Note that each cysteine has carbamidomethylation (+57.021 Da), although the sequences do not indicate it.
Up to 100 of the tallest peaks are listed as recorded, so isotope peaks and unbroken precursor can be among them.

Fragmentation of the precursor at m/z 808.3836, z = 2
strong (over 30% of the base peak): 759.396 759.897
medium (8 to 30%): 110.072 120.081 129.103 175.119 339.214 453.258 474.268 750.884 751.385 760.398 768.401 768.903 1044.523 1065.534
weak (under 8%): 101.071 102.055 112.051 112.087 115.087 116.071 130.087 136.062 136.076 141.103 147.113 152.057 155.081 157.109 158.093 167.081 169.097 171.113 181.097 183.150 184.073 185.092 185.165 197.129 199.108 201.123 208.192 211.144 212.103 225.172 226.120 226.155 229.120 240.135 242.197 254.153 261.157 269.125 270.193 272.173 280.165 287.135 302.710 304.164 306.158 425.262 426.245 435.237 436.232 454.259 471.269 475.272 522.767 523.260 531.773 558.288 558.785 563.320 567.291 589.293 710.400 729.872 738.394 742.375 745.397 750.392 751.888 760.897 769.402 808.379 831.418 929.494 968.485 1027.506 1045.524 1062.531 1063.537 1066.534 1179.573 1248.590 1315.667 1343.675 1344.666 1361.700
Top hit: RIS[+79.9663]NPHLEDAVER 99%
Formula: C64H107N22O25P
Precursor error: +0.7 ppm
Explained intensity: 59%
Backbone bonds with an ion: 9 of 12
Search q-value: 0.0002
From protein: Mannitol-1-phosphate 5-dehydrogenase (NCU07318, Q7SA44)
Position in protein: 289-301
Protein's organism: Neurospora crassa
Residues the ladder does not order: R1-I2, L7-E8, A10-V11
Assignments: 102.055 Imm-E, 110.072 Imm-H, 112.087 Imm-R-17, 157.109 y1-18, 158.093 y1-17, 171.113 AV internal, 175.119 y1, 201.123 VE-28 internal, 212.103 NP internal, 229.120 VE internal, 242.197 a2, 270.193 b2, 287.135 y2-17, 304.164 y2, 339.214 b3-98, 453.258 b4-98, 454.259 b4-98 13C, 474.268 y4, 475.272 y4 13C, 522.767 b9-98^2+, 558.288 b10-98^2+, 558.785 b10-98^2+ 13C, 589.293 y5, 759.396 precursor-98^2+, 759.897 precursor-98^2+ 13C, 760.398 precursor-98^2+ 13C2, 760.897 precursor-98^2+ 13C3, 808.379 precursor^2+, 831.418 y7, 929.494 b8-98, 968.485 y8, 1044.523 b9-98, 1045.524 b9-98 13C, 1065.534 y9, 1066.534 y9 13C, 1179.573 y10, 1248.590 y11-98, 1343.675 b12-98, 1361.700 y12-98

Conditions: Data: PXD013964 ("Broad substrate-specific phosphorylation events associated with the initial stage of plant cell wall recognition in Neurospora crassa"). Organism(s): Neurospora crassa. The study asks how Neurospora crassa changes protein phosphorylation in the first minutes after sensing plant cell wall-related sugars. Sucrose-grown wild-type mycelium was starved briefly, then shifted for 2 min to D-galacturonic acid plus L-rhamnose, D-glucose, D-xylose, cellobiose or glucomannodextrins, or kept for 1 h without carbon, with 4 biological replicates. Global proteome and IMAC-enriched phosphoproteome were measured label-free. Conditions of this sample: strain: FGSC 2489; genotype: wild type; medium: Vogel's salts, pre-grown on 2% sucrose; treatment: glucomannodextrins; dose: 2 mM; time: 2 minute; extract: IMAC phosphopeptide enrichment. Digestion was done with trypsin. These spectra were measured on Q Exactive.